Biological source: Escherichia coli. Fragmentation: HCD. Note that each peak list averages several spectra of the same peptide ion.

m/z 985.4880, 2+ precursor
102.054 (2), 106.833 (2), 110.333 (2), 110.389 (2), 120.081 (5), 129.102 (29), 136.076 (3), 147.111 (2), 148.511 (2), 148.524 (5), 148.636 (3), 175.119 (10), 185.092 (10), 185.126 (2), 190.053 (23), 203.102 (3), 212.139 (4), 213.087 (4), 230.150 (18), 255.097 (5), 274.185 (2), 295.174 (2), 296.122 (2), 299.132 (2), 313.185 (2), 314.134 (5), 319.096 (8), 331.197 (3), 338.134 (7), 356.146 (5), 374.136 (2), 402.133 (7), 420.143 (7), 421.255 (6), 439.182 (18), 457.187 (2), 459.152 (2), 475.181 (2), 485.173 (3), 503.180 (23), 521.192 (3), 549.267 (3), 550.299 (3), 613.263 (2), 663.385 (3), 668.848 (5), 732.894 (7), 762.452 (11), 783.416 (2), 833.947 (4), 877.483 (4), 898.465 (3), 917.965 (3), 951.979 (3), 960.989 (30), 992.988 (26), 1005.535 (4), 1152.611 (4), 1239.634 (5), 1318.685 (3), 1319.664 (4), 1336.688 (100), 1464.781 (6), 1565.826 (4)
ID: [+43.0058]-METTKPSFQDVLEFVR (0.99)
PTMs: carbamylation on the N-terminus
Formula: C87H136N22O28S
Theoretical neutral mass: 1968.9615 Da
Matched intensity: 41%
Protein match: Pole-localizer protein TmaR (tmaR, P0A8M6)
Position in protein: 1-16
Annotated peaks: 102.054 = immonium E | 120.081 = immonium F | 175.119 = y1 | 274.185 = y2 | 295.174 = int. KPS-H2O | 313.185 = int. KPS | 331.197 = int. TTK | 421.255 = y3 | 550.299 = y4 | 663.385 = y5 | 668.848 = y11++ | 732.894 = y12++ | 762.452 = y6 | 783.416 = y13++ | 833.947 = y14++ | 877.483 = y7 | 1005.535 = y8 | 1152.611 = y9 | 1239.634 = y10 | 1318.685 = y11-H2O | 1319.664 = y11-NH3 | 1336.688 = y11 | 1464.781 = y12 | 1565.826 = y13